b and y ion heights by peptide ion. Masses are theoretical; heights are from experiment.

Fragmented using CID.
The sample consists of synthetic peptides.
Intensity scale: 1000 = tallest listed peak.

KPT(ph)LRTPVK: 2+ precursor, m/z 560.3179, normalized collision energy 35
```text
[447.744, 1000] y7^2,
[226.155, 620] b2,
[487.265, 620] b8^2,
[496.270, 460] y8^2,
[894.481, 320] y7,
[713.467, 310] y6,
[520.253, 190] b4,
[343.234, 180] y3,
[973.523, 170] b8,
[444.282, 150] y4,
[600.383, 150] y5,
[676.354, 130] b5,
[777.402, 110] b6,
[407.169, 90] b3,
[991.534, 80] y8,
[246.181, 30] y2,
[357.237, 20] y6^2,
[389.205, 20] b6^2,
[437.731, 20] b7^2,
[260.630, 10] b4^2
```

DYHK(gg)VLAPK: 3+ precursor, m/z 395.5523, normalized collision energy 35
```text
[379.185, 1000] b5^2,
[428.287, 988] y4,
[535.311, 732] y8^2,
[453.780, 585] y7^2,
[315.203, 293] y3,
[244.166, 232] y2,
[435.727, 220] b6^2,
[385.250, 195] y6^2,
[527.355, 195] y5,
[471.246, 171] b7^2,
[329.651, 122] b4^2,
[519.772, 98] b8^2,
[416.156, 73] b3,
[214.647, 61] y4^2,
[279.098, 49] b2,
[757.363, 49] b5,
[147.113, 37] y1,
[264.181, 24] y5^2,
[658.294, 12] b4,
[941.484, 12] b7
```

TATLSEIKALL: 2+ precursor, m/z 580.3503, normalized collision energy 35
```text
[514.803, 1000] b10^2,
[915.515, 936] b9,
[1028.599, 705] b10,
[773.477, 590] y7,
[458.261, 577] b9^2,
[557.402, 500] y5,
[444.318, 256] y4,
[494.308, 244] y9^2,
[987.608, 244] y9,
[686.445, 218] y6,
[716.383, 205] b7,
[886.561, 141] y8,
[245.186, 115] y2,
[474.256, 115] b5,
[529.826, 115] y10^2,
[844.477, 115] b8,
[603.298, 103] b6,
[274.140, 90] b3,
[387.224, 77] b4,
[316.223, 51] y3,
[173.092, 38] b2,
[422.742, 38] b8^2,
[343.726, 26] y6^2,
[443.784, 26] y8^2
```